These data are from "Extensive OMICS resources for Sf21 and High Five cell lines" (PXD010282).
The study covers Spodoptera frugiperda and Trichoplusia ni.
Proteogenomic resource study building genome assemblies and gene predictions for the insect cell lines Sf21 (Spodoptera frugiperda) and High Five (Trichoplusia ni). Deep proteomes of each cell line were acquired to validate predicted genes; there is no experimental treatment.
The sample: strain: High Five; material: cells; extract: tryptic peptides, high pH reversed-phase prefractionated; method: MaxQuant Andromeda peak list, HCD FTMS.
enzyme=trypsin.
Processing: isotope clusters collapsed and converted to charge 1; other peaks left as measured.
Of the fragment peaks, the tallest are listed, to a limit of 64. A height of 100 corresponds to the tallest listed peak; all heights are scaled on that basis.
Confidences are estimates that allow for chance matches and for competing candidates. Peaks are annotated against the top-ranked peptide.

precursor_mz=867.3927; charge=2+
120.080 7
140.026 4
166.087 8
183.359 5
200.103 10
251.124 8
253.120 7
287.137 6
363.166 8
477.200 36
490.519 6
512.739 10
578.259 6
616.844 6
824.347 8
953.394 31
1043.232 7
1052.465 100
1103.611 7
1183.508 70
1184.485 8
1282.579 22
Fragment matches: 166.087 y1; 253.120 y2; 824.347 b7; 953.394 b8; 477.200 b8 2+; 1052.465 b9; 1183.508 b10; 1282.579 b11; 363.166 y3-H2O; 251.124 a2; 200.103 internal-AQ; 287.137 internal-AQS; 120.080 immonium F
Candidate sequences: {"MFVDHGHEVMVAQSF": "99%"}
Modifications: none
Calculated monoisotopic mass: 1732.7701 Da
Precursor error: +0.4 ppm
Precursor neutral mass: 1732.771 Da
Termini: one end was not made by the enzyme